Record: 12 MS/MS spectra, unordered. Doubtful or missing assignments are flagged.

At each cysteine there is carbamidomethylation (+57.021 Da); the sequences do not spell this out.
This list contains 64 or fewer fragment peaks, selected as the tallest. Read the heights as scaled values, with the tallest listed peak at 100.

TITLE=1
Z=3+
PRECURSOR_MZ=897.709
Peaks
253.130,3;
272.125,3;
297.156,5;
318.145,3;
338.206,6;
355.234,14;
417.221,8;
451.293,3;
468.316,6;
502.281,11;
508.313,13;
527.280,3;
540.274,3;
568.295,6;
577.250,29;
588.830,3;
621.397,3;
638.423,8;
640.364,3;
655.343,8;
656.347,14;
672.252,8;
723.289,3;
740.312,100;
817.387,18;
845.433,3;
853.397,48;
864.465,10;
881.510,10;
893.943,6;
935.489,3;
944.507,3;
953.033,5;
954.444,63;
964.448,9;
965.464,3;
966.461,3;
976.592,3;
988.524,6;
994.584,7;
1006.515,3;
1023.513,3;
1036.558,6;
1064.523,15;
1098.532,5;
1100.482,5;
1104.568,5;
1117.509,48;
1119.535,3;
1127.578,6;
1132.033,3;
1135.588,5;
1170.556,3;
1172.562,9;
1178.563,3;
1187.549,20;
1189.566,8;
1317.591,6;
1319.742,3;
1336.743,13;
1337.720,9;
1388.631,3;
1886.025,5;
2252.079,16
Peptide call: none found

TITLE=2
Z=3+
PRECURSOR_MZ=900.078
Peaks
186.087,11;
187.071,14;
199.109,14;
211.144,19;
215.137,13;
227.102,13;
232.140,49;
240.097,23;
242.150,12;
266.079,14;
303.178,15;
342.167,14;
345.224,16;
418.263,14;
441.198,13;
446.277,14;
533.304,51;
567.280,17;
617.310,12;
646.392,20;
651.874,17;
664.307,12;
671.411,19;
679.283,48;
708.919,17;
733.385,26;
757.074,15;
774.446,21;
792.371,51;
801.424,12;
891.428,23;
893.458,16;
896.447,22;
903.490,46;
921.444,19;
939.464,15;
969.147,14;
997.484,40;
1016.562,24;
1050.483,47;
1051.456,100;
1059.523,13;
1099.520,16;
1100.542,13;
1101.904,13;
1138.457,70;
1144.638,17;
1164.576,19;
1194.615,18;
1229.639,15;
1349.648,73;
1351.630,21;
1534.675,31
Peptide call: GTSSVNITMETDLDESPDVTCITGR
How sure: about even, 50%
Matched peaks: 232.140 = y2; 446.277 = y4; 891.428 = b9; 921.444 = y8; 1349.648 = b13

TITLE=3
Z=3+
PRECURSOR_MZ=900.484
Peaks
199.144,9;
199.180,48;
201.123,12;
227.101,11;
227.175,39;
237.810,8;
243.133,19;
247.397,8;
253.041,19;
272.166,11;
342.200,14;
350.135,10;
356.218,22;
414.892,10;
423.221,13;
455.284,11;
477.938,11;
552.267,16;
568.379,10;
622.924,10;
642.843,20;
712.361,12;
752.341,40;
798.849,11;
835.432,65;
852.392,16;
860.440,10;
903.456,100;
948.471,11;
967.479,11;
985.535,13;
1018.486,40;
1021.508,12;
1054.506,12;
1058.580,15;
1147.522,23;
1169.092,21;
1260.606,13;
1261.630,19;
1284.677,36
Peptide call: unidentified

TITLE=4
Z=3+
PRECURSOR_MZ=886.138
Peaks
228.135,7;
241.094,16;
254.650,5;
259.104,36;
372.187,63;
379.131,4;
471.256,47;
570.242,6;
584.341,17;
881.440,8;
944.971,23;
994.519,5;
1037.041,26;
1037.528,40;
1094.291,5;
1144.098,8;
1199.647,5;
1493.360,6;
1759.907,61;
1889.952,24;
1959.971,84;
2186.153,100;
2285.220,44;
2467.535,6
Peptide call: no reliable match

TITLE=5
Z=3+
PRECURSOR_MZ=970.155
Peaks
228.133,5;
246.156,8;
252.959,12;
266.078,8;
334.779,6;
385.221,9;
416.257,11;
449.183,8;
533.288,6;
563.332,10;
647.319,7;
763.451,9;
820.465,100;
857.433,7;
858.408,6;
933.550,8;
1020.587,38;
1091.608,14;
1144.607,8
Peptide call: unidentified

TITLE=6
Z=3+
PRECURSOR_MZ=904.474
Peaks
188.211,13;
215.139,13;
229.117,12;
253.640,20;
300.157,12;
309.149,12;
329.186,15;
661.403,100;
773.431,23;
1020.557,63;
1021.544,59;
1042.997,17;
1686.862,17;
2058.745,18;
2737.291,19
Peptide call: TISQLSLQNPLDSFFPFDPYLLR
How sure: about even, 60%
Matched peaks: 215.139 = b2; 229.117 = internal LD; 661.403 = y5; 1020.557 = y8

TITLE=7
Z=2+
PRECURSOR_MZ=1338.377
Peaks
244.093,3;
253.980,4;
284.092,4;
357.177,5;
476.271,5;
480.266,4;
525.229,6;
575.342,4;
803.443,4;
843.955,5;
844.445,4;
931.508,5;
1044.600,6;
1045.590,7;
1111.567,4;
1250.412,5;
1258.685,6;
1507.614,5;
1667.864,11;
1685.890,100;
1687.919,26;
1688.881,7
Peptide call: unassigned

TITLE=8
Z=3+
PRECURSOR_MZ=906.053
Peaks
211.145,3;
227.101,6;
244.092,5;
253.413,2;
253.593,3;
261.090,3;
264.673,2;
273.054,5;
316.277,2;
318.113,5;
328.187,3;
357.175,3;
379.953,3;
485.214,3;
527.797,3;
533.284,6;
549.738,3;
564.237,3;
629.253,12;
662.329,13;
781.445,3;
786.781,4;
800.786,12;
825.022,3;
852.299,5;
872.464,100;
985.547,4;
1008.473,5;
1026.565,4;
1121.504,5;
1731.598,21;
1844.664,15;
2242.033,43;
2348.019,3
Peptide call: unidentified

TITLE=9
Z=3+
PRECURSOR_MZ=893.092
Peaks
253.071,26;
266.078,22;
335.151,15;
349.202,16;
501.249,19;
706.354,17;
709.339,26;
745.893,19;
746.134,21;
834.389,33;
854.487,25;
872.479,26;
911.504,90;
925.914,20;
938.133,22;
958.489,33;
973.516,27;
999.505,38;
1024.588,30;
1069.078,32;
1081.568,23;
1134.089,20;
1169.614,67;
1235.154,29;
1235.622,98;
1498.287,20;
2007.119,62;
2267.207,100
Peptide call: no peptide assigned

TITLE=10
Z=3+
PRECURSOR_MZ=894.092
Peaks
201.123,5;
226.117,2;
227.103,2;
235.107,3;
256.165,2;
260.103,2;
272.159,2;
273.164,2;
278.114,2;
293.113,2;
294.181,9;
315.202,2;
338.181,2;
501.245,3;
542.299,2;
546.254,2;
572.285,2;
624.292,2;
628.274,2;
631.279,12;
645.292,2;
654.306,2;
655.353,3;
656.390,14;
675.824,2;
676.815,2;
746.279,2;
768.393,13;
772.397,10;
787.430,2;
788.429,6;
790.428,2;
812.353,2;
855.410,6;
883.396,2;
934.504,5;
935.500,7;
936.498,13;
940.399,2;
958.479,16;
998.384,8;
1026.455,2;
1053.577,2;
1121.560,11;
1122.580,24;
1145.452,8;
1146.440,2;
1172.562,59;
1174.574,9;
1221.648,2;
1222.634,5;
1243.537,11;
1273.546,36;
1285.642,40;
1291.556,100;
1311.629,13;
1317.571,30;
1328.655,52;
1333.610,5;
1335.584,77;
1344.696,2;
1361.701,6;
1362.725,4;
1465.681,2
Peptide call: unassigned

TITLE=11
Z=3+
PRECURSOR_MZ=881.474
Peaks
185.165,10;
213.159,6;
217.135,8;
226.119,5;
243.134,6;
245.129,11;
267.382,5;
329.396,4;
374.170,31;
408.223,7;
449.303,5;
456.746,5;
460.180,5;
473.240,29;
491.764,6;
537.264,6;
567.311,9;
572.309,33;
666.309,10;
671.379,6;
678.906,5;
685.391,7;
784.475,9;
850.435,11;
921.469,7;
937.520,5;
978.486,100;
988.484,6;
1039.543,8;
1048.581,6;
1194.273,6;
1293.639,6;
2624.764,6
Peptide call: none found

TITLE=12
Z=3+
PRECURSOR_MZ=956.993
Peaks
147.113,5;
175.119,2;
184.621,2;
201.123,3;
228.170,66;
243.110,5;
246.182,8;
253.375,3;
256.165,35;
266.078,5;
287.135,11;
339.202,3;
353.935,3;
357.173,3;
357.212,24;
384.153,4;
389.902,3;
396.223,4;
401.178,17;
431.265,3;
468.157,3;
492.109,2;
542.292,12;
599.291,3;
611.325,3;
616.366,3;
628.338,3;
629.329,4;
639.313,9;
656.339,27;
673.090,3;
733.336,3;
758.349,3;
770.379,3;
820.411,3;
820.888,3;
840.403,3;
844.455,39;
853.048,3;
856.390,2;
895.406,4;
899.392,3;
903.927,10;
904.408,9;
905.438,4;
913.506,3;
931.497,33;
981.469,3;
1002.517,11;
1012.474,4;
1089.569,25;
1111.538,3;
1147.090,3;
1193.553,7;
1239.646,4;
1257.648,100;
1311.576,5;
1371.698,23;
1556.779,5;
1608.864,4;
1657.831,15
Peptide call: not identified

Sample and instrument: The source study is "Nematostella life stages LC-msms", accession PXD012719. Sampled organism(s): Nematostella vectensis. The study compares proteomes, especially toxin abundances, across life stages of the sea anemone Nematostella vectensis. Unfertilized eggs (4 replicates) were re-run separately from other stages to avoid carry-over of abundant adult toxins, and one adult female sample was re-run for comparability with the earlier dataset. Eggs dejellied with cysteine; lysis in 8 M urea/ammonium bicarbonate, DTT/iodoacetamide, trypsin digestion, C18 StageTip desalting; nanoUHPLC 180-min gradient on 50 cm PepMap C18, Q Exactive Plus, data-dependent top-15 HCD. Peptides were produced with trypsin as the protease. These are deconvoluted peaks, so an ion of higher charge, the precursor included, can appear at its 1+ m/z.